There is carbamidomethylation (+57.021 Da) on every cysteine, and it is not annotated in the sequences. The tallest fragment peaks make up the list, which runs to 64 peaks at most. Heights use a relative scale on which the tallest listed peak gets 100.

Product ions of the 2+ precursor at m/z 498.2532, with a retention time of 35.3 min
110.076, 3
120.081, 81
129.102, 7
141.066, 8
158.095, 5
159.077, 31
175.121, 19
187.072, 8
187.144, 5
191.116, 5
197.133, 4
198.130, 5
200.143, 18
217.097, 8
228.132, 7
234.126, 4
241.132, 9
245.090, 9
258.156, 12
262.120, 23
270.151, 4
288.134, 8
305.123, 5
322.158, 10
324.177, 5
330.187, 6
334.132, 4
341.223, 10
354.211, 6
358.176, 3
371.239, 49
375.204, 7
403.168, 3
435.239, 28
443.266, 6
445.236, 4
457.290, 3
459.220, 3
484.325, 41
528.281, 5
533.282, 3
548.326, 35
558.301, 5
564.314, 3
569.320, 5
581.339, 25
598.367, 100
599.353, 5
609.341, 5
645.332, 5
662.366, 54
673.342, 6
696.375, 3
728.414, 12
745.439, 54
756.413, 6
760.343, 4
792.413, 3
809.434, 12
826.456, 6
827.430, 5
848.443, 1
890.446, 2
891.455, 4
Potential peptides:
- DAFNLLM(ox)R | very strong, 99%
Molecular formula: C43H70N12O13S; Calculated mass: 994.4906 Da; Intensity explained: 66%; Backbone bonds with an ion: 6 of 7; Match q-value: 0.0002; Protein match: Choline transporter-like protein (SLC44A5, A0A5F9C2E5); Taxon: Oryctolagus cuniculus
Peaks accounted for: 120.08 [imm(F)], 158.10 [y1-NH3], 159.08 [a2], 175.12 [y1], 187.07 [b2], 258.16 [y2-CH4SO], 305.12 [y2-NH3], 322.16 [y2], 371.24 [y3-CH4SO], 375.20 [int FNL], 435.24 [y3], 484.33 [y4-CH4SO], 548.33 [y4], 598.37 [y5-CH4SO], 645.33 [y5-NH3], 662.37 [y5], 745.44 [y6-CH4SO], 792.41 [y6-NH3], 809.43 [y6]

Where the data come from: The sample was sourced from Oryctolagus cuniculus cuniculus. Pooled sperm membrane protein extracts resolved by 1D SDS-PAGE, 5 gel slices in-gel trypsin digested; nanoLC C18 30-min gradient on TripleTOF 5600, data-dependent acquisition for SWATH spectral library. Sample conditions: strain: paternal line R; material: spermatozoa. Digest: trypsin. The measurements were made on TripleTOF 5600.